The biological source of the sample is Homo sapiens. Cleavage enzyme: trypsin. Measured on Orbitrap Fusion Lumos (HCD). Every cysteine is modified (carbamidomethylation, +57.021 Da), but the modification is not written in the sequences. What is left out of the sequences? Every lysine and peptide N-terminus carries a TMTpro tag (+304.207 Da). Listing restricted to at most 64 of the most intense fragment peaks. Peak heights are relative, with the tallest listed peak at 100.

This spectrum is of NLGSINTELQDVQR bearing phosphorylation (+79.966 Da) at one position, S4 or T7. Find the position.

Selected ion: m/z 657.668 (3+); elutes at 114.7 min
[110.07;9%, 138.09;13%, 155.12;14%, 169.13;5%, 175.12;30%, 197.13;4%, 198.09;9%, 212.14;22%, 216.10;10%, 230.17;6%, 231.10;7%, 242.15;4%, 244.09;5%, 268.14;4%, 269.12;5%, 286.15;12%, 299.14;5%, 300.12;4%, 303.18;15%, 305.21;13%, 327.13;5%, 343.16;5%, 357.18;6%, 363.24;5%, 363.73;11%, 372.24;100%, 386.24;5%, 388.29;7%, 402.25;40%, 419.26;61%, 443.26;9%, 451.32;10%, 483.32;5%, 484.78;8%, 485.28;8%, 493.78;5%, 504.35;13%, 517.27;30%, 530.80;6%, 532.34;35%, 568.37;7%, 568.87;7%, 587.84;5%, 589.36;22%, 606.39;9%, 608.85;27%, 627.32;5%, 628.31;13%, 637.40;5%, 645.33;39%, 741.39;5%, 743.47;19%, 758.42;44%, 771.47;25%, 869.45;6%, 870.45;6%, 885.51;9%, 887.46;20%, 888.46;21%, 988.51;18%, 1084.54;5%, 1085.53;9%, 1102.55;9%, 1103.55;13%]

Result: site S4, NLGS(+79.97)INTELQDVQR. The ions y8 at 988.51 and y9 at 1102.55 fit S4 and not T7.

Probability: 99%
Annotation:
y1: 175.12
internal-NT-H2O: 198.09
internal-NT: 216.10
internal-TE: 231.10
internal-LQ: 242.15
internal-QD: 244.09
y2-NH3: 286.15
y2: 303.18
whole tag: 305.21
internal-QDV: 343.16
internal-LQD: 357.18
y3: 402.25
b1: 419.26
a2: 504.35
y4: 517.27
b2: 532.34
b3: 589.36
y5-H2O: 627.32
y5-NH3: 628.31
y5: 645.33
y6-NH3: 741.39
y6: 758.42
b5-H3PO4: 771.47
b5: 869.45
b5+i: 870.45
b6-H3PO4: 885.51
y7: 887.46
y7+i: 888.46
y8: 988.51
b7: 1084.54
y9-NH3: 1085.53
y9: 1102.55
y9+i: 1103.55